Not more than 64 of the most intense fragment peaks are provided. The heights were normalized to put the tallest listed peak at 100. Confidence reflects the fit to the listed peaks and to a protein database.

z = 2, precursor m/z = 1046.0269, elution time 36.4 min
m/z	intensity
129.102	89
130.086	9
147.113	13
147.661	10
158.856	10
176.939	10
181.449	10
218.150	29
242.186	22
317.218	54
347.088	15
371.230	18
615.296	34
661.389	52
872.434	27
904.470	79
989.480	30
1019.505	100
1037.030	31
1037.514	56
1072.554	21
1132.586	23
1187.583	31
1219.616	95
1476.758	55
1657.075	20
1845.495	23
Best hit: LKEEDGSLSLDGADSTGVVAK (secure)
Modified residues: none | Elemental formula: C87H147N23O36 | Precursor error: +0.6 ppm | Source protein: Transcription intermediary factor 1-beta (TRIM28, Q13263) | Protein's organism: Homo sapiens | Neutral mass: 2090.039 Da
Assignments: 1019.505 = y11, 1219.616 = y13, 129.102 = y1-H2O, 904.470 = y10, 1037.514 = precursor-NH3++, 1476.758 = y16, 317.218 = y3, 661.389 = y7, 615.296 = b5, 1037.030 = precursor-H2O++, 1187.583 = b11, 989.480 = y20++, 218.150 = y2, 872.434 = b8, 1132.586 = y12, 242.186 = b2, 1072.554 = b10, 371.230 = b3, 147.113 = y1, 130.086 = y1-NH3

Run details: Biological source: Homo sapiens. The method of fragmentation was HCD.